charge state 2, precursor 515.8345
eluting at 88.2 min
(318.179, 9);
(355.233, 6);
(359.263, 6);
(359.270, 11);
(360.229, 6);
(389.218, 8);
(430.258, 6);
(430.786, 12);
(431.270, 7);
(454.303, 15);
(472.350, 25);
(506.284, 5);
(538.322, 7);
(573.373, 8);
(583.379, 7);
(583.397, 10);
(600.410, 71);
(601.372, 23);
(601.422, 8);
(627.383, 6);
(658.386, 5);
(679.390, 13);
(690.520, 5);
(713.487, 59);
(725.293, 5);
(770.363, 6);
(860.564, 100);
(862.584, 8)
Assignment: GIFLQIVLK (fairly confident, 90%)
Formula: C51H87N11O11; Theoretical neutral mass: 1029.6587 Da; Error: -4.1 ppm; Order taken from the database: G1-I2, V7-K9
Annotated peaks:
(318.179, 9) = b3;
(355.233, 6) = internal LQI;
(359.263, 6) = y3;
(359.270, 11) = ?;
(360.229, 6) = ?;
(389.218, 8) = internal FLQ;
(430.258, 6) = ?;
(430.786, 12) = y7^2+;
(431.270, 7) = b4;
(454.303, 15) = internal LQIV;
(472.350, 25) = y4;
(506.284, 5) = ?;
(538.322, 7) = ?;
(573.373, 8) = ?;
(583.379, 7) = y5-NH3;
(583.397, 10) = ?;
(600.410, 71) = y5;
(601.372, 23) = ?;
(601.422, 8) = ?;
(627.383, 6) = ?;
(658.386, 5) = ?;
(679.390, 13) = ?;
(690.520, 5) = ?;
(713.487, 59) = y6;
(725.293, 5) = ?;
(770.363, 6) = ?;
(860.564, 100) = y7;
(862.584, 8) = ?

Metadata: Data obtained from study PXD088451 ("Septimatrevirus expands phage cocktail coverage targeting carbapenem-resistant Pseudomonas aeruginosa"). Protease for the digest: trypsin. The spectra were recorded on timsTOF HT.